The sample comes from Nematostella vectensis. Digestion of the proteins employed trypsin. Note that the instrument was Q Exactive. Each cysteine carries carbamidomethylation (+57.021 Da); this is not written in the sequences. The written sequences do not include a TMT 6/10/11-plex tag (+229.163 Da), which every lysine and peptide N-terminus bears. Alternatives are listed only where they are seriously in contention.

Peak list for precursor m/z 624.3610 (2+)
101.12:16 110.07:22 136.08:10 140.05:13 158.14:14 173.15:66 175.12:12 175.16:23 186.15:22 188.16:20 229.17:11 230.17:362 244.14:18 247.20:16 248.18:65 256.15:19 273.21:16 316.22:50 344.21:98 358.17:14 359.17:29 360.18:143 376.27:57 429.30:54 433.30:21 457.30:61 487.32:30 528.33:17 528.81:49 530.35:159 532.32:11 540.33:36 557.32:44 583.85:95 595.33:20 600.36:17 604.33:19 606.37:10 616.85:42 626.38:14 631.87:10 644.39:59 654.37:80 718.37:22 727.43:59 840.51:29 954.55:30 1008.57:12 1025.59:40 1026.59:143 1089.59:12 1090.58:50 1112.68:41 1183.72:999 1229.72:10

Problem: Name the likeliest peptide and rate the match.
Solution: NLM[+15.9949]NPGK
Match confidence: almost certain, 99%

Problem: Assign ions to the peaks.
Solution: [(230.17, "cleaved tag"), (316.22, "a1"), (344.21, "b1"), (376.27, "y1"), (429.30, "a2"), (433.30, "y2"), (457.30, "b2"), (530.35, "y3"), (540.33, "b3-64"), (604.33, "b3"), (626.38, "y4-18"), (644.39, "y4"), (654.37, "b4-64"), (718.37, "b4"), (727.43, "y5-64"), (840.51, "y6-64")]

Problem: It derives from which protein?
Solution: Probable D-lactate dehydrogenase, mitochondrial (NEMVEDRAFT_v1g173328, A7SQV7), residues 484 to 490.

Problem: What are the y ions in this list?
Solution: y1, y2, y3 and y4.